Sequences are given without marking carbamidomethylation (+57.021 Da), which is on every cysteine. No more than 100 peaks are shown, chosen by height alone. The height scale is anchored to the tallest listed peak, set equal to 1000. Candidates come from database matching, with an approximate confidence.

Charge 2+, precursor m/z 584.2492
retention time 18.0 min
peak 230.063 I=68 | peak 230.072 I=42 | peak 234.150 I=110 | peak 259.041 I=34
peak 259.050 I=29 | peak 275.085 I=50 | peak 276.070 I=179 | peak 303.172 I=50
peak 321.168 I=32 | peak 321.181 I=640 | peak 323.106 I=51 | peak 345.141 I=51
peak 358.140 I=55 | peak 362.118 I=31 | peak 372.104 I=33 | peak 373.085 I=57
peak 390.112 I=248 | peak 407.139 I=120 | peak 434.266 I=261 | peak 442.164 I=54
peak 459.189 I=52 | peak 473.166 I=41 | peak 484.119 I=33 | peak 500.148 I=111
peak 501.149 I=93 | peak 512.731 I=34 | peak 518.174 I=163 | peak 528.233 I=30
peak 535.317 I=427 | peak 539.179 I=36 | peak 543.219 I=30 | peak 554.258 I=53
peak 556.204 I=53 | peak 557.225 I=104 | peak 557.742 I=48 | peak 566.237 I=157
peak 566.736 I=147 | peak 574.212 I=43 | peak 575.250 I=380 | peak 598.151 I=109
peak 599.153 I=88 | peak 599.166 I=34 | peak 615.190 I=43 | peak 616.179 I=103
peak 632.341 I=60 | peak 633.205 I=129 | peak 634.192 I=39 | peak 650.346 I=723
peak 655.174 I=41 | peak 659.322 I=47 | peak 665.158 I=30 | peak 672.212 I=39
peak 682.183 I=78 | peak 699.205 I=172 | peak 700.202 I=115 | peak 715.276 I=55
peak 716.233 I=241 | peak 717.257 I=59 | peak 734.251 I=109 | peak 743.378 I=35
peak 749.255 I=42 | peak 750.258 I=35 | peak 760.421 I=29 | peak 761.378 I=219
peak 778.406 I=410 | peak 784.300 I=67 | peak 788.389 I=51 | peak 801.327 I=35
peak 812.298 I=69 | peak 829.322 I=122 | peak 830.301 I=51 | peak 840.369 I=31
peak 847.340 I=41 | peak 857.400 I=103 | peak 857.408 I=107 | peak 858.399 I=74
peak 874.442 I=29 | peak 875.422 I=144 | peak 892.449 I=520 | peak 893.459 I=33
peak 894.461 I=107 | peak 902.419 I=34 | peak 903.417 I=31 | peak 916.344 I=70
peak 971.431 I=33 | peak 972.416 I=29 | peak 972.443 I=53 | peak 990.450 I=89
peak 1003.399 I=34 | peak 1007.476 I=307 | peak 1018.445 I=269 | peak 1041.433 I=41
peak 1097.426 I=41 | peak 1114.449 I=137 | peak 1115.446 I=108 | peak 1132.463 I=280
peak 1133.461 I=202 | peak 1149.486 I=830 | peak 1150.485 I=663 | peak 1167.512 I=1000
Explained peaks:
234.150 y2 +SK
321.181 y3 +S
434.266 y4 +I
535.317 y5 +T
650.346 y6 +D
778.406 y7 +Q
892.449 y8 +N
1007.476 y9 +D
276.070 b2 +CD
390.112 b3 +N
518.174 b4 +Q
633.205 b5 +D
734.251 b6 +T
847.340 b7 +I
303.172 y3-H2O
632.341 y6-H2O
761.378 y7-NH3
874.442 y8-H2O
875.422 y8-NH3
990.450 y9-NH3
372.104 b3-H2O
373.085 b3-NH3
615.190 b5-H2O
616.179 b5-NH3
716.233 b6-H2O
829.322 b7-H2O
830.301 b7-NH3
1003.399 b9-H2O
362.118 a3
575.250 p-H2O 2+
1167.512 p
358.140 int. DNQ
459.189 int. NQDT
473.166 int. DNQD
893.459 y8 13C
Plausible peptides:
* CDNQDTISSK, secure
Calculated mass: 1166.4874 Da | Precursor mass error: -3.0 ppm | Explained intensity: 54% | Backbone bonds with an ion: 8 of 9 | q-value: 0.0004 | Protein: Albumin (ALB, P02769) | Location: 288-297 | Order not fixed by the main ion series: S9-K10

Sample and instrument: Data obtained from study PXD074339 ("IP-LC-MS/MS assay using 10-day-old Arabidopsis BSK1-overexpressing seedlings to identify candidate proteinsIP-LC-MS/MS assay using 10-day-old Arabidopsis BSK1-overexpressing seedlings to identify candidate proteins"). The sample originates from Arabidopsis thaliana. Sample details: material: seedlings; time: 10 days; extract: anti-GFP immunoprecipitation. Proteolysis was carried out with trypsin. Spectra were recorded on timsTOF Pro using CID fragmentation.